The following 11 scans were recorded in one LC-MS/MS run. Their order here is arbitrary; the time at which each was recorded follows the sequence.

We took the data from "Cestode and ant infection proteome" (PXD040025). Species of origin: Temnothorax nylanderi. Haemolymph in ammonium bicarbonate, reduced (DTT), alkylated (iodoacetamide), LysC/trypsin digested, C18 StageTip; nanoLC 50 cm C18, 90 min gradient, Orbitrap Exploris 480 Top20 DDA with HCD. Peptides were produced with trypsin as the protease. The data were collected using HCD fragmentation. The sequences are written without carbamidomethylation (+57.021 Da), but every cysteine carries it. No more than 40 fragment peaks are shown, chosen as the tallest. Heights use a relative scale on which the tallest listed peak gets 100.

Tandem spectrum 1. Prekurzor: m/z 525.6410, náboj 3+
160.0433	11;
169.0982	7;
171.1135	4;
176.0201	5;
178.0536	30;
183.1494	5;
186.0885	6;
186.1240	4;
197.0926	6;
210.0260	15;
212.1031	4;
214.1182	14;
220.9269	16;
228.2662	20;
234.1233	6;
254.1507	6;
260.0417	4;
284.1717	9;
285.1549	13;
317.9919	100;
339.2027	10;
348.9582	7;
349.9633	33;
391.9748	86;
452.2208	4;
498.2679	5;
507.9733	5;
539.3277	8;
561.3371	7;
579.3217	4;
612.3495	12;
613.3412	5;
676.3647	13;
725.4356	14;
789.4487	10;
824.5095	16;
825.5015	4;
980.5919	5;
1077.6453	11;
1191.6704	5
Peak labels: a2 = 186.1240, b2-NH3 = 197.0926, b2 = 214.1182, internal PGV = 254.1507, y2 = 284.1717, b3 = 285.1549, b5 = 498.2679, y10^2 = 539.3277, y5 = 612.3495, y6 = 725.4356, y7 = 824.5095, y9 = 980.5919, y10 = 1077.6453, y11 = 1191.6704
Best hit: VNAVNPGVVITNLHK
Probability: 99%
Elution time: 73.1 minutes

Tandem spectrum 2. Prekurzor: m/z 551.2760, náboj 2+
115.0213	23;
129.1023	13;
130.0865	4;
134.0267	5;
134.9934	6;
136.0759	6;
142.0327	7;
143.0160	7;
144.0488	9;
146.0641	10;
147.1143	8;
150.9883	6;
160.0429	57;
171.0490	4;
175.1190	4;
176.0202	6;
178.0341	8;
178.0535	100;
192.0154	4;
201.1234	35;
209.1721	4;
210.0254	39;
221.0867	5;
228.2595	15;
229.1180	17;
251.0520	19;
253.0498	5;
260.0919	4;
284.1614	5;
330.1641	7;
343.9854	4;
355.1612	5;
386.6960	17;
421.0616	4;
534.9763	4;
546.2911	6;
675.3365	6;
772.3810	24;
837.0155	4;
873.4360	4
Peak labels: y1-H2O = 129.1023, y1-NH3 = 130.0865, y1 = 147.1143, a2 = 201.1234, b2 = 229.1180, b3 = 330.1641, internal PEQ = 355.1612, y7^2 = 386.6960, y5 = 546.2911, y6 = 675.3365, y7 = 772.3810, y8 = 873.4360
Best hit: DLTPEQAAEK
Probability: 99%
Elution time: 34.6 minutes

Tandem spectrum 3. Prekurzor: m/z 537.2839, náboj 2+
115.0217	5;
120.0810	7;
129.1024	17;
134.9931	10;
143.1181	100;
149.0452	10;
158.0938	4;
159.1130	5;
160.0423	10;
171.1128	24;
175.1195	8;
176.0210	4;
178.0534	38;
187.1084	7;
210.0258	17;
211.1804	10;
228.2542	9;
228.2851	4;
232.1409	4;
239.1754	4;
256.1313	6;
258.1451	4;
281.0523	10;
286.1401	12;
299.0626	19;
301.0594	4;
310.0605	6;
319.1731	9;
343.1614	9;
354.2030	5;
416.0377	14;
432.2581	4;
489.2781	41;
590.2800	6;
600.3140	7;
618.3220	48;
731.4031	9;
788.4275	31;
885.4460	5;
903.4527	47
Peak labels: a2 = 143.1181, y1-NH3 = 158.0938, b2 = 171.1128, y1 = 175.1195, y2 = 232.1409, a3 = 258.1451, b3 = 286.1401, y3 = 319.1731, b4 = 343.1614, y4 = 432.2581, y5 = 489.2781, y6-H2O = 600.3140, y6 = 618.3220, y7 = 731.4031, y8 = 788.4275, y9-H2O = 885.4460, y9 = 903.4527
Best hit: GIDGLEGLSGR
Probability: 99%
Elution time: 66.2 minutes

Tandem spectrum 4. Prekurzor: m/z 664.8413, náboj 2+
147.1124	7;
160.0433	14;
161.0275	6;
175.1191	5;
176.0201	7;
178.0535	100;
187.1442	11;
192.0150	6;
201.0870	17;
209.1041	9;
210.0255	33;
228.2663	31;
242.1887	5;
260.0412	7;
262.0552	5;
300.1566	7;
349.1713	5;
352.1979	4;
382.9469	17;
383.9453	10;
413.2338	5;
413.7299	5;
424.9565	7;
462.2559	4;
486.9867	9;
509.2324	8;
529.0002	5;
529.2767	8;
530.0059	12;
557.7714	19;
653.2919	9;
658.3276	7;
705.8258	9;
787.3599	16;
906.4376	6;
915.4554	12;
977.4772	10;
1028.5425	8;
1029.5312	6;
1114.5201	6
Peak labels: y1 = 147.1124, a2 = 187.1442, y3 = 349.1713, b3 = 352.1979, y4 = 462.2559, y10^2 = 557.7714, y8 = 906.4376, y9 = 977.4772
Best hit: TIHADTIDLSDK
Probability: 99%
Elution time: 48.2 minutes

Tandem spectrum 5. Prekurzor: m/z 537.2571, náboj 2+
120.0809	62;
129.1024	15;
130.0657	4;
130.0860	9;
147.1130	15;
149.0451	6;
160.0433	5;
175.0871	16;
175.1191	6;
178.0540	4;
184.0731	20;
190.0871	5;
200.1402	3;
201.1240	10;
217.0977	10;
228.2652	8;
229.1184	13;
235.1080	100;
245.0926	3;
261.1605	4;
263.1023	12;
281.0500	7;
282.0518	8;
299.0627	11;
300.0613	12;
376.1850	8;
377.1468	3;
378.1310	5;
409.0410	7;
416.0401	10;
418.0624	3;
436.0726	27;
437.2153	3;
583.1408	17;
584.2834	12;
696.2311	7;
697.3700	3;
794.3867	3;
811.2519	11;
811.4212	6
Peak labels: Imm-F = 120.0809, y1 = 175.1191, a2 = 235.1080, b2-H2O = 245.0926, internal IF = 261.1605, b2 = 263.1023, b3 = 377.1468, y3 = 437.2153, y4 = 584.2834, y5 = 697.3700, y6-NH3 = 794.3867
Best hit: DFNIFFDR
Probability: 98%
Elution time: 102.1 minutes

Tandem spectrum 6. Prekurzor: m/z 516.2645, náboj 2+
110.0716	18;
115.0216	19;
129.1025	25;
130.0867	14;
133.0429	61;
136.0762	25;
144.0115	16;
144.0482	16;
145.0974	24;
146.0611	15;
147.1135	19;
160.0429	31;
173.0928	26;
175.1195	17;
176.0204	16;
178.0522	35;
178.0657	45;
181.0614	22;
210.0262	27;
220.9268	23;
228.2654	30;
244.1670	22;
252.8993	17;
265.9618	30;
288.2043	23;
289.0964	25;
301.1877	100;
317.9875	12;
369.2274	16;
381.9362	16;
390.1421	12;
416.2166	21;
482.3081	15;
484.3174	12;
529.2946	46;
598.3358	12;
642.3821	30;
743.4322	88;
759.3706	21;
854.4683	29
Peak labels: y1-H2O = 129.1025, y1-NH3 = 130.0867, a1 = 133.0429, y1 = 147.1135, y2 = 244.1670, b2 = 289.0964, y3 = 301.1877, b3 = 390.1421, y4 = 416.2166, y5 = 529.2946, y6 = 642.3821, y7 = 743.4322, y8-NH3 = 854.4683
Best hit: CQTILDGPK
Probability: 99%
Elution time: 43.0 minutes

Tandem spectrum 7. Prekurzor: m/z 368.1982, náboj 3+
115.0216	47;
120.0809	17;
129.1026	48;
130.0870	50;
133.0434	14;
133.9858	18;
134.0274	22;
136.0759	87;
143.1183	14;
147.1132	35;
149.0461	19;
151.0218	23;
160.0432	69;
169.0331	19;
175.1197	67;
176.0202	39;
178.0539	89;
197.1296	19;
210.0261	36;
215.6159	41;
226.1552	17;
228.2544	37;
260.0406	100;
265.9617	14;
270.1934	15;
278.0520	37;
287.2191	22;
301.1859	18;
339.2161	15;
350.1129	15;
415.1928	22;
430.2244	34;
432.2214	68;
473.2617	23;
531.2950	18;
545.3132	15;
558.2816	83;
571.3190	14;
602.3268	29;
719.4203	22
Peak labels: Imm-C(cam) = 133.0434, y1 = 175.1197, b3^2 = 215.6159, b2 = 270.1934, y3-NH3 = 415.1928, b3 = 430.2244, y3 = 432.2214, b5 = 558.2816, y5 = 602.3268
Best hit: RLCAGLQER
Probability: 99%
Elution time: 27.1 minutes

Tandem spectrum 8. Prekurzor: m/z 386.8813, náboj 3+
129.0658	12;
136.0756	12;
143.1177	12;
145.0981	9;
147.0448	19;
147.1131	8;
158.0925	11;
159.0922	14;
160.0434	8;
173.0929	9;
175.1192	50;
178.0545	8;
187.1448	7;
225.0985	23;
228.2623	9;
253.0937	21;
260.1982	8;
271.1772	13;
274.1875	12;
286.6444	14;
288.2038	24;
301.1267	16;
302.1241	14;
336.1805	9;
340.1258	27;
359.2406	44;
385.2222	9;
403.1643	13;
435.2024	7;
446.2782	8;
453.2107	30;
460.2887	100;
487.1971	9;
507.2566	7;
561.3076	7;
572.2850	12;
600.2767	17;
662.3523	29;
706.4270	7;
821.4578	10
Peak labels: internal TA-CO = 145.0981, y1-NH3 = 158.0925, internal TA = 173.0929, y1 = 175.1192, internal SH = 225.0985, internal HD = 253.0937, y2-NH3 = 271.1772, y2 = 288.2038, internal SHD = 340.1258, y3 = 359.2406, b4-H2O = 435.2024, b4 = 453.2107, y4 = 460.2887, internal SHDF = 487.1971, a5 = 572.2850, b5 = 600.2767, y6 = 706.4270, y7 = 821.4578
Best hit: ISHDFVTALR
Probability: 99%
Elution time: 58.5 minutes

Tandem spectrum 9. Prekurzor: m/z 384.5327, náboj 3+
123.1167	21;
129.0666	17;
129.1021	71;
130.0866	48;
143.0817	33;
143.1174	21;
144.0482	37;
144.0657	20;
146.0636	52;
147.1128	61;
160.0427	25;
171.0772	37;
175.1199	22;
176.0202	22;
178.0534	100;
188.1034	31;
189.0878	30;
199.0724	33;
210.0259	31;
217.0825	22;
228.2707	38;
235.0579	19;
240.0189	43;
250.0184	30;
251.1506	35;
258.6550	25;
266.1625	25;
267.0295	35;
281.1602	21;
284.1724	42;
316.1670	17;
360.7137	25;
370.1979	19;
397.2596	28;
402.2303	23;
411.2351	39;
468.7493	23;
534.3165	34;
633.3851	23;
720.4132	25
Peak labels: y1-H2O = 129.1021, y1-NH3 = 130.0866, y1 = 147.1128, a2 = 188.1034, b2-NH3 = 199.0724, y2-H2O = 266.1625, y2 = 284.1724, y6^2 = 360.7137, y3 = 397.2596, y7-H2O^2 = 402.2303, y7^2 = 411.2351, y8^2 = 468.7493, y4 = 534.3165, y5 = 633.3851, y6 = 720.4132
Best hit: NTDTSVHLHK
Probability: 99%
Elution time: 17.9 minutes

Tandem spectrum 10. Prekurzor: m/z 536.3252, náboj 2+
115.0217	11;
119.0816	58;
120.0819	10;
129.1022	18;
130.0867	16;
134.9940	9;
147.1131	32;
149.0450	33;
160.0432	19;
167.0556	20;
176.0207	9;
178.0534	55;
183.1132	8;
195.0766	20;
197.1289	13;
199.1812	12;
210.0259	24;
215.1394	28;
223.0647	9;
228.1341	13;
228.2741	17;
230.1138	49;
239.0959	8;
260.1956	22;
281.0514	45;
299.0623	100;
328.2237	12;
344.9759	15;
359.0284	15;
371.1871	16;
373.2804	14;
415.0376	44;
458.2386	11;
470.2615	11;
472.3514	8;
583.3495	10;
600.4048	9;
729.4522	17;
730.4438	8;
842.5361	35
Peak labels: y1-H2O = 129.1022, y1-NH3 = 130.0867, y1 = 147.1131, b2 = 230.1138, y2 = 260.1956, y3 = 373.2804, internal LEQV = 470.2615, y4 = 472.3514, y5 = 600.4048, y6 = 729.4522, y7 = 842.5361
Best hit: TQLEQVLLK
Probability: 99%
Elution time: 72.9 minutes

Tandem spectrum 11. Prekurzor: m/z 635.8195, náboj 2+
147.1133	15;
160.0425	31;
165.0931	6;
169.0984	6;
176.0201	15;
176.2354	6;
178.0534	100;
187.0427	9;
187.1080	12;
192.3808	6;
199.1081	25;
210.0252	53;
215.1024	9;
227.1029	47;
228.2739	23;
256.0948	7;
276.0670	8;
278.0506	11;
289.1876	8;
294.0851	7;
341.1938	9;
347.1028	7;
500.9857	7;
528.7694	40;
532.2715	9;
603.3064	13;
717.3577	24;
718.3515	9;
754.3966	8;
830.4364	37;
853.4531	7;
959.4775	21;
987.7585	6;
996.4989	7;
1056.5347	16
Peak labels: y1 = 147.1133, a2 = 187.1080, b2 = 215.1024, y3 = 289.1876, y10^2 = 528.7694, y5 = 532.2715, y6 = 603.3064, y7 = 717.3577, y8 = 830.4364, y9 = 959.4775, y10 = 1056.5347
Best hit: VDPELNAENAAK
Probability: 99%
Elution time: 40.3 minutes